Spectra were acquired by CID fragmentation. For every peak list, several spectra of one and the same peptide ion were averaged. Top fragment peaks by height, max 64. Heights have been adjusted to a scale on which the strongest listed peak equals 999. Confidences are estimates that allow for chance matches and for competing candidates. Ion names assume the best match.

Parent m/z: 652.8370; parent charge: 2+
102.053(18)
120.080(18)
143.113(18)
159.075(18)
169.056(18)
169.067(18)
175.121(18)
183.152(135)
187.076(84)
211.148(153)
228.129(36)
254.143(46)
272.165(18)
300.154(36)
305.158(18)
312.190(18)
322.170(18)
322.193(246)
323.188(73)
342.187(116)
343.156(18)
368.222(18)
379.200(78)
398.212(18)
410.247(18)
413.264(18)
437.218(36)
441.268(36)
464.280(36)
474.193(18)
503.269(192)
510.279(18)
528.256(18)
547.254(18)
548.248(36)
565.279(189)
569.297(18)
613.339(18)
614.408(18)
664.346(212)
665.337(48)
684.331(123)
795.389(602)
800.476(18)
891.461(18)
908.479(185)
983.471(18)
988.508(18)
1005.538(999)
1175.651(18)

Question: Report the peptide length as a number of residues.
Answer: Number of residues: 11.

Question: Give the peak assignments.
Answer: y1 +R at 175.121, y2 +F at 322.193, y3 +D at 437.218, y4 +Q at 565.279, y5 +V at 664.346, y6 +M at 795.389, y6(2+) at 398.212, y7 +L at 908.479, y8 +P at 1005.538, y8(2+) at 503.269, y10 +GL at 1175.651, b2 +EG at 187.076, b3 +L at 300.154, b9 at 983.471, y2-17 at 305.158, y4-18 at 547.254, y4-17 at 548.248, y7-17 at 891.461, y8-17 at 988.508, b2-18 at 169.056, b4-18 at 379.200, a1 at 102.053, a2 at 159.075, a3 at 272.165, internal-LP-28 at 183.152, internal-LP at 211.148, internal-PLM at 342.187, immonium F at 120.080

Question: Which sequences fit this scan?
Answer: EGLPLMVQDFR
ID confidence: 0.99